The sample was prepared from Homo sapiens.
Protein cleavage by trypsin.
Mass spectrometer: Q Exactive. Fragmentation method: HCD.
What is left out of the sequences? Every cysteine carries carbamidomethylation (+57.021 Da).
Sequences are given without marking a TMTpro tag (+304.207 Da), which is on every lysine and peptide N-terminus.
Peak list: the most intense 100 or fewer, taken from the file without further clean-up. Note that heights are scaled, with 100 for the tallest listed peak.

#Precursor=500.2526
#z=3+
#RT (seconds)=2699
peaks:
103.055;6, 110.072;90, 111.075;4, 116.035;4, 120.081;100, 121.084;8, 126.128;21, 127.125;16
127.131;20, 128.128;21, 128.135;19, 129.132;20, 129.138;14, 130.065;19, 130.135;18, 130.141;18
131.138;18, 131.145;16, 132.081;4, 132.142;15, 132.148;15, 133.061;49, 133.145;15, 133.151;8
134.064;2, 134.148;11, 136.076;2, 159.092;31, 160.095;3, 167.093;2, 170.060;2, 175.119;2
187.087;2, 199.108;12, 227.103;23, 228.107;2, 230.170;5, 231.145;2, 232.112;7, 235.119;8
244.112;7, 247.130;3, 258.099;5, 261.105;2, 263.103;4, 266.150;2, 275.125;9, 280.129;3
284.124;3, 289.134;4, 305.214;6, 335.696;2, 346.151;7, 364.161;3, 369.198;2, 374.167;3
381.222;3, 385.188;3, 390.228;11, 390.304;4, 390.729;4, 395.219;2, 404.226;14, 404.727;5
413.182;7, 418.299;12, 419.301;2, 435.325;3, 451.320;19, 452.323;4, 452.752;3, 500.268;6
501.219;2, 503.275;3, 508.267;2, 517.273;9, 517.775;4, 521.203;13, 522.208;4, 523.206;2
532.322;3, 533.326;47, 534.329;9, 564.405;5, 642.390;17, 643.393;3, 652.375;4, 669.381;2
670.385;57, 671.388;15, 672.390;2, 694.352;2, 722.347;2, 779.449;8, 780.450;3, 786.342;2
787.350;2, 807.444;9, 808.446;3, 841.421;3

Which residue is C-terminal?
N (asparagine).

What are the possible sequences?
LDHHPEWFN
How sure: secure

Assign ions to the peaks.
280.13 = y2 | 418.30 = b1 | 533.33 = b2 | 670.39 = b3 | 335.70 = b3^2 | 807.44 = b4 | 404.23 = b4^2 | 452.75 = b5^2 | 517.27 = b6^2 | 116.04 = y1-NH3 | 263.10 = y2-NH3 | 652.38 = b3-H2O | 395.22 = b4-H2O^2 | 508.27 = b6-H2O^2 | 390.30 = a1 | 642.39 = a3 | 779.45 = a4 | 199.11 = int. PE-CO | 227.10 = int. PE | 235.12 = int. HP | 247.13 = int. HH-CO | 275.13 = int. HH | 346.15 = int. HPE-H2O | 364.16 = int. HPE | 413.18 = int. PEW | 501.22 = int. HHPE | 110.07 = imm. H | 120.08 = imm. F | 159.09 = imm. W | 305.21 = tag ion | 126.13 = tag reporter | 127.13 = tag reporter | 127.13 = tag reporter | 128.13 = tag reporter | 128.14 = tag reporter | 129.13 = tag reporter | 129.14 = tag reporter | 130.14 = tag reporter | 130.14 = tag reporter | 131.14 = tag reporter | 131.15 = tag reporter | 132.14 = tag reporter | 132.15 = tag reporter | 133.15 = tag reporter | 133.15 = tag reporter | 134.15 = tag reporter | 111.08 = imm. H 13C | 121.08 = imm. F 13C | 160.10 = imm. W 13C | 228.11 = int. PE 13C | 404.73 = b4^2 13C | 419.30 = b1 13C | 517.78 = b6^2 13C | 534.33 = b2 13C | 643.39 = a3 13C | 671.39 = b3 13C | 672.39 = b3 13C2 | 780.45 = a4 13C | 808.45 = b4 13C

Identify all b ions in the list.
b1, b2, b3, b4, b5 and b6.

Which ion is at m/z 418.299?
The peak at m/z 418.299 is b1: the first residue (L), charge 1+.